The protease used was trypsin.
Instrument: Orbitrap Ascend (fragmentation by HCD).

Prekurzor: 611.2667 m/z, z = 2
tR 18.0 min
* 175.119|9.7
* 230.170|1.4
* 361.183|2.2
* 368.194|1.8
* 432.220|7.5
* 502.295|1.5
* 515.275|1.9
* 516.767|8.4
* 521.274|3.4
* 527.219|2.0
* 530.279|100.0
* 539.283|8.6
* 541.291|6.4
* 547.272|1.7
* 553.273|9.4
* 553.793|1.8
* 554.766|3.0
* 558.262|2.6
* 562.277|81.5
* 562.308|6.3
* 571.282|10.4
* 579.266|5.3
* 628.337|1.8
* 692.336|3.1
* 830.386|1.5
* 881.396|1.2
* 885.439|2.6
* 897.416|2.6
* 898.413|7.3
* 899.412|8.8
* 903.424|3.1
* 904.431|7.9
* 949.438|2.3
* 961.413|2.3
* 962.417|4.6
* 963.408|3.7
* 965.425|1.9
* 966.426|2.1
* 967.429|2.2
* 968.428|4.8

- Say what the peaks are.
  175.12 (y1+ +R), 361.18 (y3+ +GE), 432.22 (y4+ +A), 558.26 (y6-H3PO4+), 502.30 (b3-CH4SO+), 692.34 (b5-H3PO4+), 949.44 (b8-H3PO4+), 562.28 (prec-H3PO4++), 579.27 (prec-CH4SO++)

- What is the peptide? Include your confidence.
  1. [+304.2071]-GGM[+15.9949]GS[+79.9663]AGER 0.99

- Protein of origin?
  RNA-binding protein EWS (EWSR1, Q01844), residues 322 to 330.